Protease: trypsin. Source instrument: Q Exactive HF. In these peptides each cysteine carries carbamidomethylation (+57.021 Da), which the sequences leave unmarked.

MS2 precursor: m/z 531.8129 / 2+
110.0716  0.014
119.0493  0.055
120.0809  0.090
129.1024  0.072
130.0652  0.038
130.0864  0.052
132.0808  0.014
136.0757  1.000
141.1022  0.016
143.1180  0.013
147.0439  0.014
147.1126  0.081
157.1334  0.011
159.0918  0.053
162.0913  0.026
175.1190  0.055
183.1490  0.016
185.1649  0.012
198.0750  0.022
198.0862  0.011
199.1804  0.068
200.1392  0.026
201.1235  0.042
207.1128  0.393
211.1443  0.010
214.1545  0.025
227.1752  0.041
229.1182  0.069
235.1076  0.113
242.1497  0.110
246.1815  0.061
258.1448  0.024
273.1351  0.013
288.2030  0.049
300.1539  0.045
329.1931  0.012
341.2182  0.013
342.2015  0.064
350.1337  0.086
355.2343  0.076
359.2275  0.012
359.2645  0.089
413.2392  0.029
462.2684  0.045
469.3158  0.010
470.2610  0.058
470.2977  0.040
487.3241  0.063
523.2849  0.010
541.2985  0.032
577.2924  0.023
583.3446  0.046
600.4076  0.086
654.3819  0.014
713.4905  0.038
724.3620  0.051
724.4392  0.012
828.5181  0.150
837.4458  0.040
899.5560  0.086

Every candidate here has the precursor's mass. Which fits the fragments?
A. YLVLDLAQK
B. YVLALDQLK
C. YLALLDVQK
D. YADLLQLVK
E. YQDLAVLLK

YADLLQLVK, candidate D.

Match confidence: firm, 99%
Peak annotations:
* 147.1126 = y1+
* 246.1815 = y2+
* 359.2645 = y3+
* 487.3241 = y4+
* 600.4076 = y5+
* 713.4905 = y6+
* 828.5181 = y7+
* 899.5560 = y8+
* 235.1076 = b2+
* 350.1337 = b3+
* 129.1024 = y1-H2O+
* 130.0864 = y1-NH3+
* 469.3158 = y4-H2O+
* 470.2977 = y4-NH3+
* 207.1128 = a2+
* 199.1804 = int LL-CO
* 201.1235 = int DL-CO
* 214.1545 = int LQ-CO
* 227.1752 = int LL
* 229.1182 = int DL
* 242.1497 = int LQ
* 300.1539 = int ADL
* 341.2182 = int QLV
* 342.2015 = int DLL
* 355.2343 = int LLQ
* 413.2392 = int ADLL
* 470.2610 = int DLLQ
* 136.0757 = imm(Y)